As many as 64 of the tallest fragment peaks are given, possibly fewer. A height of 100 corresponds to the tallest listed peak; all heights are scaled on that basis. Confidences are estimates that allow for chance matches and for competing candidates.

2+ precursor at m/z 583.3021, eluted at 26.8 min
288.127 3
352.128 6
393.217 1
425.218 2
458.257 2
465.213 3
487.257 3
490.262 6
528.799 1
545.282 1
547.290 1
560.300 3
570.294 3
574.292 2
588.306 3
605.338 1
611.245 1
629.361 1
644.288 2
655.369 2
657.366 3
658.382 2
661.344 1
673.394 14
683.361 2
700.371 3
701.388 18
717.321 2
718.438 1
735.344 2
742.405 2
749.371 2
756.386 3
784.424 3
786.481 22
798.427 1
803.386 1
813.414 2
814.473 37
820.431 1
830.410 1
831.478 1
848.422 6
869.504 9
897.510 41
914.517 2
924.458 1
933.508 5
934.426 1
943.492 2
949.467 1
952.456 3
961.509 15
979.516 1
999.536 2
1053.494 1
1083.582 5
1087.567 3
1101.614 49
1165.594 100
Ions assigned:
mz,ion
352.128,y2
465.213,y3
487.257,b4
588.306,b5
701.388,b6
814.473,b7
961.509,b8
288.127,y2-64
570.294,b5-18
897.510,b8-64
943.492,b8-18
673.394,a6
786.481,a7
933.508,a8
574.292,precursor-18(2+)
1165.594,precursor
458.257,internal DKTI
Candidate: SRDKTIIM[Oxidation]W (0.99)
Molecular formula: C51H84N14O15S; Calculated mass: 1164.5961 Da; Backbone bonds with an ion: 5 of 8; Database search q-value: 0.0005; Protein: Small ribosomal subunit protein RACK1 (RACK1, P63244); Residues: 35-43; Protein's organism: Homo sapiens; Neutral mass: 1164.590 Da; Order taken from the database: S1-K4

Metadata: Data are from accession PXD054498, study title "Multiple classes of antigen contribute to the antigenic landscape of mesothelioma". Origin (species): Homo sapiens. Recorded for this sample: material: pleural effusion cells; clinical group: epithelioid malignant pleural mesothelioma; extract: HLA class I peptides (W6/32 immunoprecipitation). These are peptides measured without any protease digest. The measurements were made on Bruker Daltonics timsTOF series.